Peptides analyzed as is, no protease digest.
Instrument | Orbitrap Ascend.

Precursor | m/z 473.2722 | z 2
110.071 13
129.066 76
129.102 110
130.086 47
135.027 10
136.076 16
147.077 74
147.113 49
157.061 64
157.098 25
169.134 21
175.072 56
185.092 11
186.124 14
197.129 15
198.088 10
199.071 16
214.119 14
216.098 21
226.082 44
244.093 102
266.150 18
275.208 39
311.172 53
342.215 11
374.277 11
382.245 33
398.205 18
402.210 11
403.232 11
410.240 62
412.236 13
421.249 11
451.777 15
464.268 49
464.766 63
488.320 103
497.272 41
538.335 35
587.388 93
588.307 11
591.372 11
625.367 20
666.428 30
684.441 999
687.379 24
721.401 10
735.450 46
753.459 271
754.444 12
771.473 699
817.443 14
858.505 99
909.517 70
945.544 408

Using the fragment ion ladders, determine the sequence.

The 2+ precursor at m/z 473.2722 corresponds to a neutral mass of 944.530 Da.

y ladder (C-terminus first), start = water + proton (19.018):
y1 147.113: +128.095 = K
y2 275.208: +128.095 = K
y3 374.277: +99.069 = V
y4 488.320: +114.043 = N
y5 587.388: +99.068 = V
y6 684.441: +97.053 = P
y7 771.473: +87.032 = S
y8 858.505: +87.032 = S
The last y ion falls 87.03 short of MH+, which corresponds to S

For the matched peptide, SSSPVNVKK, the calculated mass is 944.529 Da.

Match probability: 99%
Peak identities: 684.441: y6, 771.473: y7, 753.459: y7-H2O, 129.102: y1-H2O, 488.320: y4, 244.093: b3-H2O, 858.505: y8, 587.388: y5, 147.077: a2, 157.061: b2-H2O, 410.240: internal-PVNV, 175.072: b2, 311.172: internal-PVN, 147.113: y1, 464.268: precursor-H2O^2, 130.086: y1-NH3, 275.208: y2, 538.335: internal-PVNVK, 157.098: internal-SP-CO, 169.134: internal-PV-CO, 398.205: internal-SPVN, 197.129: internal-PV, 186.124: internal-VN-CO, 214.119: internal-VN, 754.444: y7-NH3, 185.092: internal-SP, 342.215: internal-NVK, 374.277: y3